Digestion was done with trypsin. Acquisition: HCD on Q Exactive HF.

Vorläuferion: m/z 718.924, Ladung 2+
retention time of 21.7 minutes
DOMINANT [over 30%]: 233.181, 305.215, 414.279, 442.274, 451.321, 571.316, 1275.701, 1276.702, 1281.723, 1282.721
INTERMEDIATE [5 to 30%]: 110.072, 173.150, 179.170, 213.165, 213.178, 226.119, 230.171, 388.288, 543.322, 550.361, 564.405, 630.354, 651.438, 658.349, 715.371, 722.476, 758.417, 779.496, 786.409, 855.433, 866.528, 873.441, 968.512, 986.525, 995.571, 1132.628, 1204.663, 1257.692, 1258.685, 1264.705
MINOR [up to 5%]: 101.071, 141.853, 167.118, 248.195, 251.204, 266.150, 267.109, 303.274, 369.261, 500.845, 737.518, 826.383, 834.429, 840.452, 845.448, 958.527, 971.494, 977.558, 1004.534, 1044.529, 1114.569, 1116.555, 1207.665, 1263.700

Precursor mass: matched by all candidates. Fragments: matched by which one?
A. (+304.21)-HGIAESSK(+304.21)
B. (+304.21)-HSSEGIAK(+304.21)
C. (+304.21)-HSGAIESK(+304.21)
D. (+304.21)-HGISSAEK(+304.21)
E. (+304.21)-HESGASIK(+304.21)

(E)

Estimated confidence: high
Labelled peaks: b1 at 442.274, y1 at 451.321, b2 at 571.316, a1 at 414.279, intact tag at 305.215, y6 at 866.528, y3 at 651.438, b5 at 786.409, y7 at 995.571, b6 at 873.441, b3 at 658.349, b6-H2O at 855.433, b7 at 986.525, y2 at 564.405, b4 at 715.371, y5 at 779.496, Imm-H at 110.072, b7-H2O at 968.512, a5 at 758.417, y4 at 722.476, a2 at 543.322, a3 at 630.354, a7 at 958.527, a6 at 845.448, y7-H2O at 977.558